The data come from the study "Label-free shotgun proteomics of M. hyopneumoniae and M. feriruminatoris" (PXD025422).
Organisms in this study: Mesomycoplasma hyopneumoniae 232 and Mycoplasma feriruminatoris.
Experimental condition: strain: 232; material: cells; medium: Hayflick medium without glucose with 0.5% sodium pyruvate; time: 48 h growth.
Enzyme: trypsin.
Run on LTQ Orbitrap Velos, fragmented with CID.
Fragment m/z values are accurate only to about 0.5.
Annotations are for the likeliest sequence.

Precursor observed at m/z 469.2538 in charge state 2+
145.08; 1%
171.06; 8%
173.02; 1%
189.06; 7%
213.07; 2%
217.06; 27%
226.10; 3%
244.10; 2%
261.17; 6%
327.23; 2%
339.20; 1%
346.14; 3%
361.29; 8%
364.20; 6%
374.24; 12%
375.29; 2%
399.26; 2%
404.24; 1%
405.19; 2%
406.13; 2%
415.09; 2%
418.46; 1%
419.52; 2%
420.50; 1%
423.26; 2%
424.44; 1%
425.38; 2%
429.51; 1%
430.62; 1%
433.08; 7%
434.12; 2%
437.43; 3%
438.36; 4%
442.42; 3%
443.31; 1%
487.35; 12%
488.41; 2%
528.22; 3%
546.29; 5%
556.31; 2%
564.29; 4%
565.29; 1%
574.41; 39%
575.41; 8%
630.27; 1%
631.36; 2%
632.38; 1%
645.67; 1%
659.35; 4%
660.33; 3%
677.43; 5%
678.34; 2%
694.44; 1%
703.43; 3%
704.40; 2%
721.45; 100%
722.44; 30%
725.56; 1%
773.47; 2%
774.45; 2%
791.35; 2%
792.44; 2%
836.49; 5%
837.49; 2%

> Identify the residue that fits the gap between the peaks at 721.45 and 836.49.
Gap: 115.04 | Match: aspartate (D) | Residue mass: 115.03

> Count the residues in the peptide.
The peptide is 8 residues long.

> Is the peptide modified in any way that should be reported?
No reportable modification.

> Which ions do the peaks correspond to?
189.06 a(2)
217.06 b(2)
261.17 y(2)
346.14 b(3)-18
361.29 y(6)(2+)
364.20 b(3)
374.24 y(3)
375.29 y(3)+i
487.35 y(4)
488.41 y(4)+i
546.29 b(5)-18
564.29 b(5)
565.29 b(5)+i
574.41 y(5)
575.41 y(5)+i
659.35 b(6)-18
677.43 b(6)
678.34 b(6)+i
703.43 y(6)-18
721.45 y(6)
722.44 y(6)+i
836.49 y(7)
837.49 y(7)+i

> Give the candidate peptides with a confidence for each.
TDFSLINK
Assignment confidence: 99%
Other possibilities: none